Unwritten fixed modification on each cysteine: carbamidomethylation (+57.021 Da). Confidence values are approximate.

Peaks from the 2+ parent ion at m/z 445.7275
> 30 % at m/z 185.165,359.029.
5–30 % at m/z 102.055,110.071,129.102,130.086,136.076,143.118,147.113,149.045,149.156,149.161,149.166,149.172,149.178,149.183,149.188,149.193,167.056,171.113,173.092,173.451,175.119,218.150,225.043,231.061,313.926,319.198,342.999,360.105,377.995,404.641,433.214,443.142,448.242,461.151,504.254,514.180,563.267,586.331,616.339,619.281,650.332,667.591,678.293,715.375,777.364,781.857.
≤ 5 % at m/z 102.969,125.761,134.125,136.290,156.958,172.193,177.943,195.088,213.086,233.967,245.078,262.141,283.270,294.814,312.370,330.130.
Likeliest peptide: IVDDETAK
ID confidence: 0.99
Chemical formula: C37H63N9O16; Explained intensity: 29%; Bonds covered: 7 of 7; Source protein: Uncharacterized protein (HMPREF0397_0411, D5RB26); Observed mass: 889.440 Da; Order taken from the database: none
Peak labels:
- y1, 147.11
- y2, 218.15
- y3, 319.20
- y4, 448.24
- y5, 563.27
- y6, 678.29
- y7, 777.36
- y1-H2O, 129.10
- y1-NH3, 130.09
- a2, 185.17
- VDD internal, 330.13
- DDE internal, 360.11
- DDET internal, 461.15
- Imm-E, 102.06

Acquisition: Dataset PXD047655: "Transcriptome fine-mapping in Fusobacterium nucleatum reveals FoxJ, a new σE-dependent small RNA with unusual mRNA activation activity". The sample comes from Fusobacterium nucleatum subsp. nucleatum ATCC 23726. Conditions of this sample: strain: ATCC 23726; material: cells; genome: NZ_CP028109.1. Proteins were proteolysed with trypsin. Spectra were acquired by HCD fragmentation; the instrument was Orbitrap Fusion.